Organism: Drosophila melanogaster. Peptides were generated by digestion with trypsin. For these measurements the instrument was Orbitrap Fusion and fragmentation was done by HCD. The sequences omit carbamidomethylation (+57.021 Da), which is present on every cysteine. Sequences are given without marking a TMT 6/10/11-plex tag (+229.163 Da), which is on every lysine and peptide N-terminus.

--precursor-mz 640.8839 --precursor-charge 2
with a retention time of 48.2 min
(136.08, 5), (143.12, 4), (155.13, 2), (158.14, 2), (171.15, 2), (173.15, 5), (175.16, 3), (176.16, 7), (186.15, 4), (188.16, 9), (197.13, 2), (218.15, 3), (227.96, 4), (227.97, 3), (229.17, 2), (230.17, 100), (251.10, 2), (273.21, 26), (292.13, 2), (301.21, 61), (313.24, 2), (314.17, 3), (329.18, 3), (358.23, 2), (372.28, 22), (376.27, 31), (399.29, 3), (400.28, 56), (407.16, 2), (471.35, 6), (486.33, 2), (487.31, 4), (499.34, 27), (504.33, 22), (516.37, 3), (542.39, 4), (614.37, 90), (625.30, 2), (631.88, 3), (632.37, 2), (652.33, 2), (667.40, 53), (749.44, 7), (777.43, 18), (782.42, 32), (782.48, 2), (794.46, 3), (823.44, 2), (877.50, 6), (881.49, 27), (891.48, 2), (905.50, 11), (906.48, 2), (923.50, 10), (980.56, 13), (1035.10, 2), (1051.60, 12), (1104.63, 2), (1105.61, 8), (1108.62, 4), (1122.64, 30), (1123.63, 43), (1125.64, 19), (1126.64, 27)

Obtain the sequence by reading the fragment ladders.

The 2+ precursor ion, m/z 640.8839, has neutral mass 1279.753 Da.

The y ladder begins at 19.018 (water plus a proton) and is read from the C-terminus:
y1 376.27: +357.25 = K(+229.16)
y2 504.33: +128.06 = Q
y3 667.40: +163.07 = Y
y4 782.42: +115.02 = D
y5 881.49: +99.07 = V
y6 980.56: +99.07 = V
Taking the last y ion from MH+ leaves 300.20 = A with the terminal +229.16

We read the b series from the N-terminus, starting from a proton (1.007):
b1 301.21: +300.20 = A with the terminal +229.16
b2 400.28: +99.07 = V
b3 499.34: +99.06 = V
b4 614.37: +115.03 = D
b5 777.43: +163.06 = Y
b6 905.50: +128.07 = Q
From: last b ion; to: whole peptide (MH+ - H2O); difference: 357.25 = K(+229.16)

The spectrum matches AVVDYQK, whose calculated mass is 1279.754 Da.

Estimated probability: 99%
Matched peaks: 376.27: y1+ +K; 504.33: y2+ +Q; 667.40: y3+ +Y; 782.42: y4+ +D; 881.49: y5+ +V; 980.56: y6+ +V; 301.21: b1+ +A; 400.28: b2+ +V; 499.34: b3+ +V; 614.37: b4+ +D; 777.43: b5+ +Y; 905.50: b6+ +Q; 486.33: y2-H2O+; 487.31: y2-NH3+; 273.21: a1+; 372.28: a2+; 471.35: a3+; 749.44: a5+; 877.50: a6+; 631.88: precursor-H2O++; 632.37: precursor-NH3++; 292.13: int(YQ); 314.17: int(VVD); 407.16: int(DYQ); 136.08: immonium Y; 230.17: whole tag